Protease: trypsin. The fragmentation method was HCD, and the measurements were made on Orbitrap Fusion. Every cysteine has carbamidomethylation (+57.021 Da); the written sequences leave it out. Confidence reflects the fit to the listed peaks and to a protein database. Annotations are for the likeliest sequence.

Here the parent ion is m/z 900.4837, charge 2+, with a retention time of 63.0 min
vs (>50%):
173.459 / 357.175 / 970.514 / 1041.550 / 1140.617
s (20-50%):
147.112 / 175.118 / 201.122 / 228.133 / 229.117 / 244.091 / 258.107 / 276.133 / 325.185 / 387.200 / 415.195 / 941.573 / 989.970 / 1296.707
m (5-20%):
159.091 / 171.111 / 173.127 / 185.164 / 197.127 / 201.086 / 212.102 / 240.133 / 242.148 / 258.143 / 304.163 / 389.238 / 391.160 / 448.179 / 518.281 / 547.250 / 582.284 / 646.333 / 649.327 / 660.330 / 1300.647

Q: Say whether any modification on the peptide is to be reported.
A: The answer is no.

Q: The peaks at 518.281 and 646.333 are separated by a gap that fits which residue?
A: The two peaks differ by 128.052; this matches glutamine (Q), residue mass 128.059.

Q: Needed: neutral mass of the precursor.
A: The value is 1798.953 Da, the product of (m/z − 1.00728) and 2.

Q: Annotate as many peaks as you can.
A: 147.112 y(1) | 171.111 int. VA | 201.122 a(2) | 212.102 int. PN | 228.133 int. NI | 229.117 b(2) | 242.148 int. IQ | 244.091 int. DQ | 258.107 int. QE | 258.143 y(2)-H2O | 276.133 int. QF | 304.163 int. FGV | 325.185 int. PNI | 357.175 b(3) | 389.238 y(3) | 391.160 int. DQF | 448.179 int. DQFG | 518.281 y(4) | 582.284 int. PNIQE | 646.333 y(5) | 660.330 b(6) | 970.514 y(8) | 1140.617 y(10) | 1296.707 y(12)

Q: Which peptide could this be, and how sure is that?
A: {"IDQFGVVAPNIQELEK": "99%"}

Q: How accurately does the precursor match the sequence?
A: The calculated m/z equals 900.4805; accordingly, the error equals +3.5 ppm.

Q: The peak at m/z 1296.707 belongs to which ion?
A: The ion observed at m/z 1296.707 is y(12). It represents the last 12 residues (GVVAPNIQELEK), charge 1+.

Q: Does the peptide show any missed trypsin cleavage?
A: None were missed.